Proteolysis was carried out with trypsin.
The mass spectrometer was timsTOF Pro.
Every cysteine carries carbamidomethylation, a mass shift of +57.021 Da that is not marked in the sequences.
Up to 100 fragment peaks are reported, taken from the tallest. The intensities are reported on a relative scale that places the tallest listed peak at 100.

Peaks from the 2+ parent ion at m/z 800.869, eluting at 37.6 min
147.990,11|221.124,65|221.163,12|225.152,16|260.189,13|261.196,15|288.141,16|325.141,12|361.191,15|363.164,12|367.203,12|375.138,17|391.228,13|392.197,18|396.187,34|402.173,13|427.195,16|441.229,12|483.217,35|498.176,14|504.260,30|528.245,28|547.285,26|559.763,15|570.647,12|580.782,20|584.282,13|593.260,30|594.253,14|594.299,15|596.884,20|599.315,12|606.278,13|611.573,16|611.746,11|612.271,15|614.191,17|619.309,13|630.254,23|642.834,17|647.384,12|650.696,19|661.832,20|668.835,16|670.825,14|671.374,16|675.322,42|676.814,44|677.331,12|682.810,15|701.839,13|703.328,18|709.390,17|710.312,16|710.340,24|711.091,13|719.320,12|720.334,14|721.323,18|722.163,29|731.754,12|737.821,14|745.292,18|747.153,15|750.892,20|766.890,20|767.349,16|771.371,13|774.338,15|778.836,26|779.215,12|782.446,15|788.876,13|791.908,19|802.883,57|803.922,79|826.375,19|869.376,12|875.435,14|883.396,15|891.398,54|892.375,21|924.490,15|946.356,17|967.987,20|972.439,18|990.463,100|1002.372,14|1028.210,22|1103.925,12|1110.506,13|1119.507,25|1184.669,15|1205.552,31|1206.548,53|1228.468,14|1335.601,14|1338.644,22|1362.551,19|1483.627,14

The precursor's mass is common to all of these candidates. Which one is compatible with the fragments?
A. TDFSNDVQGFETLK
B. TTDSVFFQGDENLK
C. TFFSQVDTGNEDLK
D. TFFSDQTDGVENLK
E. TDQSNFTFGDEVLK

It's C: TFFSQVDTGNEDLK. Matched fragment ions of the b and y series: 1 for A, 1 for B, 10 for C, 6 for D and 0 for E.

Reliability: very strong, 99%
Fragment ions: [(504.260, "y4"), (675.322, "y6"), (891.398, "y8"), (990.463, "y9"), (559.763, "y10++"), (1205.552, "y11"), (676.814, "y12++"), (396.187, "b3"), (483.217, "b4"), (710.340, "b6"), (1335.601, "y12-NH3"), (593.260, "b5-H2O"), (594.253, "b5-NH3"), (221.124, "a2"), (363.164, "internal FSQ")]